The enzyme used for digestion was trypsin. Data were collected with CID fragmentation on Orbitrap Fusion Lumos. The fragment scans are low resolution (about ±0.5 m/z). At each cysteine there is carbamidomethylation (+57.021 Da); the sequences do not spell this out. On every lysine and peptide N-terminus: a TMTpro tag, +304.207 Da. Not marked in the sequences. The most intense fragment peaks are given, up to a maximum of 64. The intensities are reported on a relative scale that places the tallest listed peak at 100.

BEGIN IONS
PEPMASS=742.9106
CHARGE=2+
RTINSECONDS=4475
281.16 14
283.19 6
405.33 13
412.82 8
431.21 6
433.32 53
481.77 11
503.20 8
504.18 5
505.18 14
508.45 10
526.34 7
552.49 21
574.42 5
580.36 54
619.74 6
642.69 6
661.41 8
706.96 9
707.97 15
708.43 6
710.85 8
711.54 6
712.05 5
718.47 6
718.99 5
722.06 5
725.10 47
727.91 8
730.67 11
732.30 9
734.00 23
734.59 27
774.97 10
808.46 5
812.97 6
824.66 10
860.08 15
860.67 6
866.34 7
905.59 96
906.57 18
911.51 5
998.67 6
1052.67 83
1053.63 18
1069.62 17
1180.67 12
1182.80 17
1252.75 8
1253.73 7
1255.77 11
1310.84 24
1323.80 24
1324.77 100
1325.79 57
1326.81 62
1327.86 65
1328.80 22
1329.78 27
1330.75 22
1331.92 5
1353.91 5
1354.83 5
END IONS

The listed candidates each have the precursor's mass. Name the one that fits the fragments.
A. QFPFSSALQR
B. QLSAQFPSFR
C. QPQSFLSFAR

The peptide is QFPFSSALQR (A). b and y ions with a match: 14 for A, 4 for B and 4 for C.

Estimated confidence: 0.99
Marked peaks: [(405.33, "a1"), (433.32, "b1"), (552.49, "a2"), (574.42, "y5"), (580.36, "b2"), (661.41, "y6"), (734.00, "parent-H2O^2+"), (808.46, "y7"), (824.66, "b4"), (905.59, "y8"), (906.57, "y8 13C"), (911.51, "b5"), (998.67, "b6"), (1052.67, "y9"), (1053.63, "y9 13C"), (1069.62, "b7"), (1182.80, "b8"), (1310.84, "b9")]